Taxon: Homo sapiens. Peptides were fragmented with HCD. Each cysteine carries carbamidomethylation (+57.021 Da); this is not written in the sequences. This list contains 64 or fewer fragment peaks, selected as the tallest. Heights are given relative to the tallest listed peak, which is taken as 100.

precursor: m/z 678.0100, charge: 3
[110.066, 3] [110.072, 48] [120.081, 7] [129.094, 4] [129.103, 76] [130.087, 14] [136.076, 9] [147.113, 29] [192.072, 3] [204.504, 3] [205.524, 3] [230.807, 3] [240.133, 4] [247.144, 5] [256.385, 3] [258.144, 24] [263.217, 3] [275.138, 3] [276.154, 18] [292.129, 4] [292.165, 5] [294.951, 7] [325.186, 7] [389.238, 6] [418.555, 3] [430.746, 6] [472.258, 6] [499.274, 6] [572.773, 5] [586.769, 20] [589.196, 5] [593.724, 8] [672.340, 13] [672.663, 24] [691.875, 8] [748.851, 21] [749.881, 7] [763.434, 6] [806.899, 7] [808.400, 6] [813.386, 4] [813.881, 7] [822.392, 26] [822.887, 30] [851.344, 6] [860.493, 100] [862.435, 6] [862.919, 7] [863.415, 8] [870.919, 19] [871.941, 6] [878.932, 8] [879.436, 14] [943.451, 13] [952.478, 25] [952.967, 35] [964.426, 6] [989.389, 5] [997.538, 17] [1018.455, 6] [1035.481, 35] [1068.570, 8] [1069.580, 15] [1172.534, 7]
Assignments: y1 (147.113) | y2 (276.154) | y3 (389.238) | y6 (763.434) | y7 (860.493) | y7++ (430.746) | y8 (997.538) | y8++ (499.274) | y9 (1068.570) | y12++ (691.875) | y14++ (806.899) | y15++ (870.919) | y16++ (952.478) | b2 (292.165) | b7 (851.344) | b8 (964.426) | b9 (1035.481) | b10 (1172.534) | b10++ (586.769) | b13++ (748.851) | b14++ (822.392) | b15++ (878.932) | b16++ (943.451) | y1-H2O (129.103) | y1-NH3 (130.087) | y2-H2O (258.144) | y15-NH3++ (862.435) | b2-NH3 (275.138) | b9-NH3 (1018.455) | b14-H2O++ (813.386) | b14-NH3++ (813.881) | precursor-NH3+++ (672.340) | int(YQ) (292.129) | int(PNL) (325.186) | imm H (110.072) | imm F (120.081) | imm Y (136.076) | b14++ M+1 (822.887) | b15++ M+1 (879.436)
First choice: KYQDDNSLAHPNLFIEK
ID confidence: near certain
Alternatives: none close
Modified residues: none
Molecular formula: C91H138N24O29
Calculated mass: 2031.0062 Da
Explained intensity: 79%
Protein's organism: Homo sapiens
Neutral mass: 2031.008 Da
Stretches of unproven order: N6-S7, N12-L13